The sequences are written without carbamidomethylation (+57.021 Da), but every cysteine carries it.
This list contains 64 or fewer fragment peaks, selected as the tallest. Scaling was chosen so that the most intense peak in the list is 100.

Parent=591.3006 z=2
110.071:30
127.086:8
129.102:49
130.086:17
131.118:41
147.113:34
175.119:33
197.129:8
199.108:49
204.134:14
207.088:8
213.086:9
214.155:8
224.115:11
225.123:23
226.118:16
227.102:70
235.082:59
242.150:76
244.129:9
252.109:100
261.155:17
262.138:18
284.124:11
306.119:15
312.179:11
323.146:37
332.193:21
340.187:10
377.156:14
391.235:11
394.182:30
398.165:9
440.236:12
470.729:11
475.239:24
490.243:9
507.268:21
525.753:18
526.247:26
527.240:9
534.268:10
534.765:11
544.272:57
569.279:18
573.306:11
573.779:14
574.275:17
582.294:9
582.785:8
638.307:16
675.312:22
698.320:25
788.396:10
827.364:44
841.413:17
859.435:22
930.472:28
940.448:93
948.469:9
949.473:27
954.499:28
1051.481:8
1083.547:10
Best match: LQLEEEQHR [very strong]
Modified residues: none; Calculated monoisotopic mass: 1180.5836 Da; Explained intensity: 30%; Bond coverage: 7 of 8; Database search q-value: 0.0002
Fragment assignments: Imm-H (110.071), y1 (175.119), a2 (214.155), b2-NH3 (225.123), b2 (242.150), y2 (312.179), y3 (440.236), y7++ (470.729), y8-H2O++ (525.753), y8-NH3++ (526.247), y4 (569.279), p-H2O++ (582.294), p-NH3++ (582.785), y5 (698.320), y6 (827.364), y7 (940.448), y8-NH3 (1051.481)
Likely also present: NHGVVMPDANK/2 at m/z 591.29, with y1 (147.113), b2 (252.109), y2 (261.155), y3 (332.193), b5 (507.268), y5 (544.272), b6 (638.307), y6 (675.312), y9 (930.472)

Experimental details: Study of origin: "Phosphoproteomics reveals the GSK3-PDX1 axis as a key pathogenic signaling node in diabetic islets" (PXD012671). Species in the dataset: Homo sapiens and Mus musculus. Sample conditions: material: pancreatic islets. The sample was digested using trypsin. Spectra were recorded on Q Exactive using HCD fragmentation.